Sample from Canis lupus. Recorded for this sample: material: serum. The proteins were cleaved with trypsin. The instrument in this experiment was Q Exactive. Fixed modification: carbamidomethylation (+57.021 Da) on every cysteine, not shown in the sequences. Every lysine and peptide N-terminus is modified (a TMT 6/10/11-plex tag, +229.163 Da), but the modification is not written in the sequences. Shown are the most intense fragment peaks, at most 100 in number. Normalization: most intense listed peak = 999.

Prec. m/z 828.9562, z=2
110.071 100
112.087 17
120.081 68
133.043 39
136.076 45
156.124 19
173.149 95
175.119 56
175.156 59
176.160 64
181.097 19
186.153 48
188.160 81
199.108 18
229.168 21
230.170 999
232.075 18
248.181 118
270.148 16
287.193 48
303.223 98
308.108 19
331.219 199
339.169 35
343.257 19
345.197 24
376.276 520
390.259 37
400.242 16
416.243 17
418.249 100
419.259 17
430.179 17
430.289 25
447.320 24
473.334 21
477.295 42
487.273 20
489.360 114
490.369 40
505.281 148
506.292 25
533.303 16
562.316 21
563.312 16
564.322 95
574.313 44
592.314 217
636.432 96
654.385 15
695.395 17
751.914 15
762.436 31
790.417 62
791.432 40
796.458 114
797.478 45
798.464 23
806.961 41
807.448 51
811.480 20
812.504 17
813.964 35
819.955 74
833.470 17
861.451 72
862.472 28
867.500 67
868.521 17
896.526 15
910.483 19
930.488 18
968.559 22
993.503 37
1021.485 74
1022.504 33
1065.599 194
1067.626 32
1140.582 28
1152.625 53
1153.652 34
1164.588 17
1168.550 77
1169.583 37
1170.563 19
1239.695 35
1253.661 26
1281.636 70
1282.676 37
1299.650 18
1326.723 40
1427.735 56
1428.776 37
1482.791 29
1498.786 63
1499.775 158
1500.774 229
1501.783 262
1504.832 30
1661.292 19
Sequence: TSSSPTACFLK
Conf.: firm
Next best: none
Modified residues: only the fixed ones; Molecular formula: C67[13C]8H123N15[15N]2O22S; Calculated mass: 1655.8958 Da; Matched intensity: 55%; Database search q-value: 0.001; Measured neutral mass: 1655.898 Da; Specificity: one end was not made by the enzyme
Labelled peaks:
120.081  immonium F
133.043  immonium C(cam)
230.170  whole tag
270.148  PTA internal
303.223  a1+
331.219  b1+
376.276  y1+
390.259  a2+
400.242  b2-H2O+
418.249  b2+
430.179  PTAC internal
487.273  b3-H2O+
489.360  y2+
505.281  b3+
533.303  y7++
564.322  a4+
592.314  b4+
636.432  y3+
790.417  b6+
796.458  y4+
819.955  p-H2O++
861.451  b7+
867.500  y5+
1021.485  b8+
1065.599  y7+
1152.625  y8+
1168.550  b9+
1281.636  b10+